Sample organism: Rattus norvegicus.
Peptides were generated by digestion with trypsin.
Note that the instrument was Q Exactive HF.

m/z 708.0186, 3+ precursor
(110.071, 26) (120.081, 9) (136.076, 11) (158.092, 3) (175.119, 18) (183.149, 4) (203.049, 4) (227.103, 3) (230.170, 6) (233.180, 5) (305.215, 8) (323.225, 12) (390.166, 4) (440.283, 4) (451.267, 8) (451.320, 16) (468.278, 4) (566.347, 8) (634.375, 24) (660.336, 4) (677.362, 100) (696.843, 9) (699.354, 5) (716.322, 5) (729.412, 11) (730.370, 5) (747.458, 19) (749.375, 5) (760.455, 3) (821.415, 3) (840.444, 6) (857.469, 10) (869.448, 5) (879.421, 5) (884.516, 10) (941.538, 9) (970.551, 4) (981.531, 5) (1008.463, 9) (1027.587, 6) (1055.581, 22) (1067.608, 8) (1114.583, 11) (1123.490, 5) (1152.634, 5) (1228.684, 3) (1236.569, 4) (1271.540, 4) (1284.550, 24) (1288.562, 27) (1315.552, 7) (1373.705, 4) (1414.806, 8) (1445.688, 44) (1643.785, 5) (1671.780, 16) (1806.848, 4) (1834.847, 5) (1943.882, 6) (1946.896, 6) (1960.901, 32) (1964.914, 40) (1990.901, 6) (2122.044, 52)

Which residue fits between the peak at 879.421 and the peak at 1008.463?
Observed 129.042, residue mass 129.043, matched to glutamate (E).

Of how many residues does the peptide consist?
14 amino acid residues.

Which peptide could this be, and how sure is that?
[+304.2071]-YFDRIN[+0.9840]ESDPEYLR (99%)

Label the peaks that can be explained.
175.119 y1
451.267 y3
677.362 y5
879.421 y7
1008.463 y8
1123.490 y9
1236.569 y10
696.843 y11²⁺
468.278 b1
730.370 b3
1114.583 b6
1445.688 b9
1671.780 b11
1834.847 b12
158.092 y1-NH3
660.336 y5-NH3
869.448 b4-NH3
440.283 a1
1643.785 a11
1806.848 a12
2122.044 p
390.166 internal PEY
120.081 Imm-F
136.076 Imm-Y
305.215 intact tag

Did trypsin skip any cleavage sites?
1, namely after R4.